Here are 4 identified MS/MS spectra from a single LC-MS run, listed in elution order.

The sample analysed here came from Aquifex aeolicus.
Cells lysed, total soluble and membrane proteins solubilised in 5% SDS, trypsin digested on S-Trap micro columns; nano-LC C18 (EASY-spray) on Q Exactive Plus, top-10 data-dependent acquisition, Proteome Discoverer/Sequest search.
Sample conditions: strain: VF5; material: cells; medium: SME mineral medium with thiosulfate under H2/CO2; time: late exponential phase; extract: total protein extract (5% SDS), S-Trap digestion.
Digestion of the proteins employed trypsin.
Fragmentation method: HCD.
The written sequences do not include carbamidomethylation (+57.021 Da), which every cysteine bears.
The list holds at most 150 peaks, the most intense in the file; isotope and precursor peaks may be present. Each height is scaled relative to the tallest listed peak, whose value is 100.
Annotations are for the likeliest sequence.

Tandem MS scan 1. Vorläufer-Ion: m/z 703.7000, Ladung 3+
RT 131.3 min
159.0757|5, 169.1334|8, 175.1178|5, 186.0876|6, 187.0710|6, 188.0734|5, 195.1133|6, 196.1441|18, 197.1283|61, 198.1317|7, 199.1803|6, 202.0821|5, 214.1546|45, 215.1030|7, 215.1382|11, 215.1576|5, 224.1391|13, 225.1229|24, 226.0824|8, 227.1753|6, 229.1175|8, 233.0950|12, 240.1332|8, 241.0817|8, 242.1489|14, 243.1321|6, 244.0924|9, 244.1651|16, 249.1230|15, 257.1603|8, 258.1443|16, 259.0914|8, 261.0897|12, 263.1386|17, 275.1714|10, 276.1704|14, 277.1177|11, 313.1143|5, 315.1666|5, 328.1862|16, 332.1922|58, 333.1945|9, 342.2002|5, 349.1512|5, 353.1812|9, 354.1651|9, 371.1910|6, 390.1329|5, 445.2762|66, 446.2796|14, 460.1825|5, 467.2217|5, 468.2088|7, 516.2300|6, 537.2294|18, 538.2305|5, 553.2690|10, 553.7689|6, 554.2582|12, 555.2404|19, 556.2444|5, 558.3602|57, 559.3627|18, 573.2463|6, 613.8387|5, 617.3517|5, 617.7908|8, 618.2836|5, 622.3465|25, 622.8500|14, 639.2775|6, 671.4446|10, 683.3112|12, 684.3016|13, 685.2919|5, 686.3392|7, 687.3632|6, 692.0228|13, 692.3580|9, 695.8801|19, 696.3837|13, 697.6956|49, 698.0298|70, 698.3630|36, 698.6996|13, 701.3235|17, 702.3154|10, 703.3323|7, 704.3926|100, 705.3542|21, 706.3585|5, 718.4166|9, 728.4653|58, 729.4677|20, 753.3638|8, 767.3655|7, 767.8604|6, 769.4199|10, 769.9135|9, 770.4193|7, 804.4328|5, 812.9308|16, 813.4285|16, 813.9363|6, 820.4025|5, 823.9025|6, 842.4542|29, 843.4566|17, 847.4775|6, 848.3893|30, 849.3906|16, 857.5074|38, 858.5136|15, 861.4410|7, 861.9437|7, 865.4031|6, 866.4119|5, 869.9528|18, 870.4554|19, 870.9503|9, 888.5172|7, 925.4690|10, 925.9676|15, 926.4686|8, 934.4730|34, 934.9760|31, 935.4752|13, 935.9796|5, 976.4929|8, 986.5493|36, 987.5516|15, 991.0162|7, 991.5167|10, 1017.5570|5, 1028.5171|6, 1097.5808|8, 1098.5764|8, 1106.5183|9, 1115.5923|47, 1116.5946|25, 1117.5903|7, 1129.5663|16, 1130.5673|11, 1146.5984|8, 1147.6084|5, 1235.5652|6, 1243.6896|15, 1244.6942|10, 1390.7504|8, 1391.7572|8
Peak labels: 275.1714 y2 +QK | 332.1922 y3 +G | 445.2762 y4 +L | 558.3602 y5 +I | 671.4446 y6 +I | 728.4653 y7 +G | 857.5074 y8 +E | 986.5493 y9 +E | 1115.5923 y10 +E | 1243.6896 y11 +K | 622.3465 y11++ | 1390.7504 y12 +F | 695.8801 y12++ | 769.4199 y13++ +F | 812.9308 y14++ +S | 869.9528 y15++ +N | 934.4730 y16++ +E | 991.0162 y17++ +L | 242.1489 b2 +QL | 371.1910 b3 +E | 257.1603 y2-H2O | 258.1443 y2-NH3 | 315.1666 y3-NH3 | 1097.5808 y10-H2O | 613.8387 y11-NH3++ | 687.3632 y12-NH3++ | 861.4410 y15-NH3++ | 925.4690 y16-H2O++ | 925.9676 y16-NH3++ | 224.1391 b2-H2O | 225.1229 b2-NH3 | 353.1812 b3-H2O | 354.1651 b3-NH3 | 467.2217 b4-H2O | 468.2088 b4-NH3 | 554.2582 b5-H2O | 555.2404 b5-NH3 | 701.3235 b6-H2O | 848.3893 b7-H2O | 976.4929 b8-H2O | 1106.5183 b9-NH3 | 553.2690 b9-H2O++ | 1235.5652 b10-NH3 | 617.7908 b10-H2O++ | 618.2836 b10-NH3++ | 767.3655 b13-H2O++ | 823.9025 b14-H2O++ | 214.1546 a2 | 697.6956 p-H2O+++ | 698.0298 p-NH3+++ | 159.0757 EG-CO internal | 186.0876 GQ internal | 187.0710 EG internal | 199.1803 II-CO internal | 202.0821 NS internal | 215.1382 LE-CO internal | 226.0824 EN-H2O internal | 227.1753 II internal | 241.0817 EE-H2O internal | 243.1321 LE internal | 244.0924 EN internal | 259.0914 EE internal | 276.1704 FK internal | 349.1512 NSF internal | 516.2300 KEEE internal | 215.1576 a2 M+1 | 333.1945 y3 M+1 | 446.2796 y4 M+1 | 553.7689 b9-H2O++ M+1 | 556.2444 b5-NH3 M+1 | 559.3627 y5 M+1 | 622.8500 y11++ M+1 | 696.3837 y12++ M+1 | 698.3630 p-NH3+++ M+1 | 698.6996 p-NH3+++ M+2 | 729.4677 y7 M+1 | 767.8604 b13-H2O++ M+1 | 813.4285 y14++ M+1 | 813.9363 y14++ M+2 | 849.3906 b7-H2O M+1 | 858.5136 y8 M+1 | 861.9437 y15-NH3++ M+1 | 870.4554 y15++ M+1 | 870.9503 y15++ M+2 | 926.4686 y16-NH3++ M+1 | 934.9760 y16++ M+1 | 935.4752 y16++ M+2 | 935.9796 y16++ M+3 | 987.5516 y9 M+1 | 991.5167 y17++ M+1 | 1098.5764 y10-H2O M+1 | 1116.5946 y10 M+1 | 1117.5903 y10 M+2 | 1244.6942 y11 M+1 | 1391.7572 y12 M+1
Candidate: QLENSFFKEEEGIILGQK
Conf.: 99%
Monoisotopic mass: 2108.0790 Da
Error: -0.4 ppm
Explained intensity: 69%
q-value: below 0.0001

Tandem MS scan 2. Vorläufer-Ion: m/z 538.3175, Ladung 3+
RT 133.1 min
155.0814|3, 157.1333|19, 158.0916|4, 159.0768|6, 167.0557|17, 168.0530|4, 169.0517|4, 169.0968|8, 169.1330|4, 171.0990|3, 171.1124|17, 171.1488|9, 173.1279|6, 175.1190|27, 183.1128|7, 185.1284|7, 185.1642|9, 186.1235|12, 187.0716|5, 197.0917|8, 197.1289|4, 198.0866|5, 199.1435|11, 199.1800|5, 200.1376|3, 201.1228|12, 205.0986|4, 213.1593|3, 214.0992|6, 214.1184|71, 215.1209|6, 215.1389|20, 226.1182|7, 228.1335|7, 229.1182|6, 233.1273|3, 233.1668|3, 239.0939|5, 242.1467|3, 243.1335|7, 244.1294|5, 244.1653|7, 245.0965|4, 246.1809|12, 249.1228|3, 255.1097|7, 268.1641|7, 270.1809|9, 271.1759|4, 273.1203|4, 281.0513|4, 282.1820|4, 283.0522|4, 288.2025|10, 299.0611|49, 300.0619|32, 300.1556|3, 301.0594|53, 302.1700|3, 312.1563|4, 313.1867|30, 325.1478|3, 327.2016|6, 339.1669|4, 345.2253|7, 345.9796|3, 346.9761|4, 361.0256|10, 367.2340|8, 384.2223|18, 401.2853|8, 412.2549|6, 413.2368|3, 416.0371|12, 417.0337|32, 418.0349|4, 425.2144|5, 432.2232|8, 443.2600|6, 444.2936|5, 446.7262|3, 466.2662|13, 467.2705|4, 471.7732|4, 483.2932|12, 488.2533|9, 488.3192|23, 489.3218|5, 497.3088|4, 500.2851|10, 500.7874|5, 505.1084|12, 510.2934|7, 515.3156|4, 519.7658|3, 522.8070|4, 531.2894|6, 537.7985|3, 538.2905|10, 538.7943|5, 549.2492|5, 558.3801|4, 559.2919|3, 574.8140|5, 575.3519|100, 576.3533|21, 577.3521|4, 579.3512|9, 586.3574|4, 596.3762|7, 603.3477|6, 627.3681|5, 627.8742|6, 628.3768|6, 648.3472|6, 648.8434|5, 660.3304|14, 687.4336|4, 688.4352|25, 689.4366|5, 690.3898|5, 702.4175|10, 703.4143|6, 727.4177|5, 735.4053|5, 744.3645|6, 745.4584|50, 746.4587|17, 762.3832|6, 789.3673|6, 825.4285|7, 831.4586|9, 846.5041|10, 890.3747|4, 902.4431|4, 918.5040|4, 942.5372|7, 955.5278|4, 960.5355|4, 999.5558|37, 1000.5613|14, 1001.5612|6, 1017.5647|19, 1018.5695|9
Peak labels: 175.1190 y1 +R | 288.2025 y2 +L | 401.2853 y3 +L | 488.3192 y4 +S | 575.3519 y5 +S | 688.4352 y6 +L | 745.4584 y7 +G | 846.5041 y8 +T | 1017.5647 y11 +GGG | 214.1184 b2 +VN | 313.1867 b3 +V | 412.2549 b4 +V | 483.2932 b5 +A | 596.3762 b6 +I | 158.0916 y1-NH3 | 271.1759 y2-NH3 | 443.2600 y9-H2O++ | 942.5372 y10-H2O | 471.7732 y10-H2O++ | 999.5558 y11-H2O | 500.2851 y11-H2O++ | 197.0917 b2-NH3 | 466.2662 b5-NH3 | 579.3512 b6-NH3 | 186.1235 a2 | 157.1333 AI-CO internal | 159.0768 GT internal | 171.1124 VA internal | 171.1488 VV-CO internal | 173.1279 LS-CO internal | 183.1128 LS-H2O internal | 185.1284 AI internal | 199.1435 VV internal | 201.1228 LS internal | 228.1335 IGG internal | 270.1809 VVA internal | 273.1203 GGGT internal | 384.2223 NVVA internal | 215.1209 b2 M+1 | 467.2705 b5-NH3 M+1 | 489.3218 y4 M+1 | 500.7874 y11-H2O++ M+1 | 576.3533 y5 M+1 | 577.3521 y5 M+2 | 689.4366 y6 M+1 | 746.4587 y7 M+1 | 1000.5613 y11-H2O M+1 | 1001.5612 y11-H2O M+2 | 1018.5695 y11 M+1
Candidate: VNVVAIGGGTGLSSLLR
Conf.: 99%
Monoisotopic mass: 1611.9308 Da
Error: -0.1 ppm
Explained intensity: 52%
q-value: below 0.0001

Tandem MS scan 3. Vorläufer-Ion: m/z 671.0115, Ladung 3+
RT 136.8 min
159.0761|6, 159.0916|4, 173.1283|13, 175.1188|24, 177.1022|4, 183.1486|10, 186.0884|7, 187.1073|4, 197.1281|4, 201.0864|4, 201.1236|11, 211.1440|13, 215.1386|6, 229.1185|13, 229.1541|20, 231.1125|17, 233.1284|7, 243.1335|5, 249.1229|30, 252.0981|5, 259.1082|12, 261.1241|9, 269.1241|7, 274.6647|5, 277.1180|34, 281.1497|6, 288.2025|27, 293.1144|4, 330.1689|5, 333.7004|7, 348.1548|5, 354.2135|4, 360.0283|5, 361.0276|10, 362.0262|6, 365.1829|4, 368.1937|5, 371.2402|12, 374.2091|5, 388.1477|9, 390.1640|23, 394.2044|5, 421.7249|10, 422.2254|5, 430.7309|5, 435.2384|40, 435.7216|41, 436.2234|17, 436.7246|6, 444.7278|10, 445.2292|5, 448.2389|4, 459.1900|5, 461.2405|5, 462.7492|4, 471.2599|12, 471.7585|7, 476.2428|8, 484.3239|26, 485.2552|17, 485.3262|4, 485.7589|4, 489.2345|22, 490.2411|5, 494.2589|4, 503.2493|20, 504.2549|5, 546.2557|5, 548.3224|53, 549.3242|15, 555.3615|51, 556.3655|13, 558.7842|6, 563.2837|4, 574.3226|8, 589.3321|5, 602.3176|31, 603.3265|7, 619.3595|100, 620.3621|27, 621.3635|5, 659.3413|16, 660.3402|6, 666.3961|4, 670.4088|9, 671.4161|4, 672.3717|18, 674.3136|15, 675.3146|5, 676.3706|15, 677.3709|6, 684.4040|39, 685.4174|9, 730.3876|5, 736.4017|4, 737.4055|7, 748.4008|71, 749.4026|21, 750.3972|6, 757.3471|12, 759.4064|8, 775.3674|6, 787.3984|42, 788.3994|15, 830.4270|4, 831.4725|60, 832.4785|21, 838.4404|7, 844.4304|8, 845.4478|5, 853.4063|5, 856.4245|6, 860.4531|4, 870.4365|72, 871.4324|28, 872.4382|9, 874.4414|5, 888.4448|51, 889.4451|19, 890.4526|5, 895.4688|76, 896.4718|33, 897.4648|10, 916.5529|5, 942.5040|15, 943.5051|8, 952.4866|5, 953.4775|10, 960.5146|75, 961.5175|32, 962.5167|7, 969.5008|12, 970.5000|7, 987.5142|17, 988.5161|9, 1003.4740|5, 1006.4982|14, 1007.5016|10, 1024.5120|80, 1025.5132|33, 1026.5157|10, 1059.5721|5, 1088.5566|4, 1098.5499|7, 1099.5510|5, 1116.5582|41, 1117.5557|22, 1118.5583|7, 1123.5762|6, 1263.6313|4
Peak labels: 175.1188 y1 +R | 288.2025 y2 +L | 435.2384 y3 +M(+15.99) | 548.3224 y4 +L | 274.6647 y4++ | 619.3595 y5 +A | 748.4008 y6 +E | 895.4688 y7 +F | 448.2389 y7++ | 1024.5120 y8 +E | 1123.5762 y9 +V | 211.1440 b2 +LP | 374.2091 b3 +Y | 503.2493 b4 +E | 602.3176 b5 +V | 659.3413 b6 +G | 787.3984 b7 +Q | 888.4448 b8 +T | 987.5142 b9 +V | 1116.5582 b10 +E | 1263.6313 b11 +F | 371.2402 y3-CH4SO | 484.3239 y4-CH4SO | 555.3615 y5-CH4SO | 684.4040 y6-CH4SO | 730.3876 y6-H2O | 831.4725 y7-CH4SO | 960.5146 y8-CH4SO | 1006.4982 y8-H2O | 870.4365 b8-H2O | 969.5008 b9-H2O | 1098.5499 b10-H2O | 183.1486 a2 | 574.3226 a5 | 759.4064 a7 | 860.4531 a8 | 1088.5566 a10 | 173.1283 TV-CO internal | 186.0884 GQ internal | 201.0864 EA internal | 201.1236 TV internal | 229.1185 EV internal | 233.1284 PY-CO internal | 249.1229 EF-CO internal | 259.1082 EF-H2O internal | 261.1241 PY internal | 277.1180 EF internal | 293.1144 YE internal | 348.1548 FEA internal | 390.1640 PYE internal | 461.2405 FEAL internal | 489.2345 PYEV internal | 546.2557 PYEVG internal | 674.3136 PYEVGQ internal | 485.3262 y4-CH4SO M+1 | 490.2411 PYEV internal M+1 | 504.2549 b4 M+1 | 549.3242 y4 M+1 | 556.3655 y5-CH4SO M+1 | 603.3265 b5 M+1 | 620.3621 y5 M+1 | 621.3635 y5 M+2 | 660.3402 b6 M+1 | 675.3146 PYEVGQ internal M+1 | 749.4026 y6 M+1 | 788.3994 b7 M+1 | 832.4785 y7-CH4SO M+1 | 871.4324 b8-H2O M+1 | 872.4382 b8-H2O M+2 | 889.4451 b8 M+1 | 890.4526 b8 M+2 | 896.4718 y7 M+1 | 961.5175 y8-CH4SO M+1 | 962.5167 y8-CH4SO M+2 | 970.5000 b9-H2O M+1 | 988.5161 b9 M+1 | 1007.5016 y8-H2O M+1 | 1025.5132 y8 M+1 | 1026.5157 y8 M+2 | 1099.5510 b10-H2O M+1 | 1117.5557 b10 M+1 | 1118.5583 b10 M+2
Candidate: LPYEVGQTVEFEALM(+15.99)LR
Conf.: 95%
Also possible: PLYEVGQTVEFEALM(+15.99)LR (prob. 5%)
Two adjacent residues could be the other way round.
Monoisotopic mass: 2010.0132 Da
Error: -0.3 ppm
Explained intensity: 77%
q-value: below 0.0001

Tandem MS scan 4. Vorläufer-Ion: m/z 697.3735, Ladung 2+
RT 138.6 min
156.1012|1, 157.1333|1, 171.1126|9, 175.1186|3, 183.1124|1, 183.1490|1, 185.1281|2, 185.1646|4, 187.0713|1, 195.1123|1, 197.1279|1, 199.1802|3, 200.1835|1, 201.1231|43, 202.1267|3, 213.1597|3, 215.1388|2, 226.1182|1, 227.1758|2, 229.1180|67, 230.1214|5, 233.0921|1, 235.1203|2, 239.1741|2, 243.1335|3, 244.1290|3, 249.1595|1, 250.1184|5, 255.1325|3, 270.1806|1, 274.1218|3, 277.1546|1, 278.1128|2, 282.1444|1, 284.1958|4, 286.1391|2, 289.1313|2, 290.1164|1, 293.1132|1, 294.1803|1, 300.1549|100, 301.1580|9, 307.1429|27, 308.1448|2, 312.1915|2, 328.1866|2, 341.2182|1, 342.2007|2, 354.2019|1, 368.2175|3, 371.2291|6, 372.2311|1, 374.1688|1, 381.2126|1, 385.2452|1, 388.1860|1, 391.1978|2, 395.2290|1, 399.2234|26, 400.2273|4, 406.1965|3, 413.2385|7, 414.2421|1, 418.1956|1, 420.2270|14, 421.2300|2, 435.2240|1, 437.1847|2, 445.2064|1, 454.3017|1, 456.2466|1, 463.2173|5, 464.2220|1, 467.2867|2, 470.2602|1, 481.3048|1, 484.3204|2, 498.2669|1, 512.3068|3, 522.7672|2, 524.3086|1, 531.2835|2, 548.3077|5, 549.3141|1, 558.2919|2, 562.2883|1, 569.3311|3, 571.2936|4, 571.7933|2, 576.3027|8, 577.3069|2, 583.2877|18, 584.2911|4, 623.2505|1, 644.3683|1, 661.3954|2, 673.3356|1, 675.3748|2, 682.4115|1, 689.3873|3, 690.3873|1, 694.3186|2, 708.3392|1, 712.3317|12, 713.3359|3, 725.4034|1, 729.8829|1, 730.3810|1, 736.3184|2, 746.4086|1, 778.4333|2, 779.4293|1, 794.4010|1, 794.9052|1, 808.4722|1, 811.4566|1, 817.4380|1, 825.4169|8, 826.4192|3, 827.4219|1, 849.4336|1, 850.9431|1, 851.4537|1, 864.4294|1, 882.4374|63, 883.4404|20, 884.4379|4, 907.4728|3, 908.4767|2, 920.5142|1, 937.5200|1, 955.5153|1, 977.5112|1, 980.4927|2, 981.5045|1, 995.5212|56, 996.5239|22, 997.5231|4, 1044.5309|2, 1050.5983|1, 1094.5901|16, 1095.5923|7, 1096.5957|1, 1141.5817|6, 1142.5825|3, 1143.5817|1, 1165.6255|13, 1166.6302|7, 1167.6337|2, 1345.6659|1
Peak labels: 307.1429 y2 +CK | 420.2270 y3 +L | 583.2877 y4 +Y | 712.3317 y5 +E | 825.4169 y6 +L | 882.4374 y7 +G | 995.5212 y8 +L | 498.2669 y8++ | 1094.5901 y9 +V | 1165.6255 y10 +A | 229.1180 b2 +DL | 300.1549 b3 +A | 399.2234 b4 +V | 512.3068 b5 +L | 569.3311 b6 +G | 682.4115 b7 +L | 811.4566 b8 +E | 289.1313 y2-H2O | 290.1164 y2-NH3 | 694.3186 y5-H2O | 864.4294 y7-H2O | 977.5112 y8-H2O | 282.1444 b3-H2O | 381.2126 b4-H2O | 201.1231 a2 | 371.2291 a4 | 157.1333 LA-CO internal | 171.1126 AV internal | 185.1281 LA internal | 185.1646 VL-CO internal | 213.1597 VL internal | 215.1388 LE-CO internal | 243.1335 LE internal | 249.1595 YL-CO internal | 270.1806 VLG internal | 274.1218 LC internal | 277.1546 YL internal | 284.1958 LAV internal | 293.1132 EY internal | 341.2182 AVLG internal | 388.1860 LEY-H2O internal | 406.1965 LEY internal | 413.2385 LGLE internal | 437.1847 YLC internal | 463.2173 GLEY internal | 202.1267 a2 M+1 | 230.1214 b2 M+1 | 301.1580 b3 M+1 | 308.1448 y2 M+1 | 372.2311 a4 M+1 | 400.2273 b4 M+1 | 414.2421 LGLE internal M+1 | 421.2300 y3 M+1 | 464.2220 GLEY internal M+1 | 584.2911 y4 M+1 | 713.3359 y5 M+1 | 826.4192 y6 M+1 | 827.4219 y6 M+2 | 883.4404 y7 M+1 | 884.4379 y7 M+2 | 996.5239 y8 M+1 | 997.5231 y8 M+2 | 1095.5923 y9 M+1 | 1096.5957 y9 M+2 | 1166.6302 y10 M+1 | 1167.6337 y10 M+2
Candidate: DLAVLGLEYLCK
Conf.: 99%
Monoisotopic mass: 1392.7323 Da
Error: +0.1 ppm
Explained intensity: 82%
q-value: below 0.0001
Probable co-eluting peptide: NYLLELGFPHEYMPVLR (3+), giving 175.1186 y1 | 278.1128 b2 | 391.1978 b3 | 484.3204 y4 | 746.4086 b6 | 907.4728 y7 | 1044.5309 y8 | 1141.5817 y9 | 1345.6659 y11